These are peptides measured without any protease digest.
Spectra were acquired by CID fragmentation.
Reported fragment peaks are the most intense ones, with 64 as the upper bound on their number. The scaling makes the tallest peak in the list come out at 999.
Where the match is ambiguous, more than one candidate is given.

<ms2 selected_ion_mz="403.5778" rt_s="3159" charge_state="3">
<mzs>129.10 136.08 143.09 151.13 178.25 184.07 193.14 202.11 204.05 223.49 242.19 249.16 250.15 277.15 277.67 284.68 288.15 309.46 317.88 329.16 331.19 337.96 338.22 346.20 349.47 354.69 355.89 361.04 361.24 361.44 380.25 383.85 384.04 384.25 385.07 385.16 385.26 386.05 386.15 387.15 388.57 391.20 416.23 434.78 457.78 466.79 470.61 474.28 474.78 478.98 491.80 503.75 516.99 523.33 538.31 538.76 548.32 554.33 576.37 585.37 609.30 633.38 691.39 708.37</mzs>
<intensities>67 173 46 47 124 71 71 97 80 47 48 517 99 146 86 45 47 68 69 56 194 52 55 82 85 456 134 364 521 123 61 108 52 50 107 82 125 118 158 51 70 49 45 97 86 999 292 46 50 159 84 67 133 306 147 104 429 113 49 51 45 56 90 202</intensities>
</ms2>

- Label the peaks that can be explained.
  466.79 is y7++; 249.16 is a2; 523.33 is y8++; 136.08 is Y immonium; 277.15 is b2; 554.33 is y4; 691.39 is y5; 277.67 is y4++; 346.20 is y5++; 242.19 is y2-H2O

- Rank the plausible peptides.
  YLLKHFFKL
Est. probability: 0.99

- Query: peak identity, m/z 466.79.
  What appears at m/z 466.79 is y7++, namely the last 7 residues (LKHFFKL), charge 2+.

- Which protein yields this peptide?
  Phosphatidylinositol 3-kinase regulatory subunit alpha (PIK3R1, P27986), residues 242 to 250.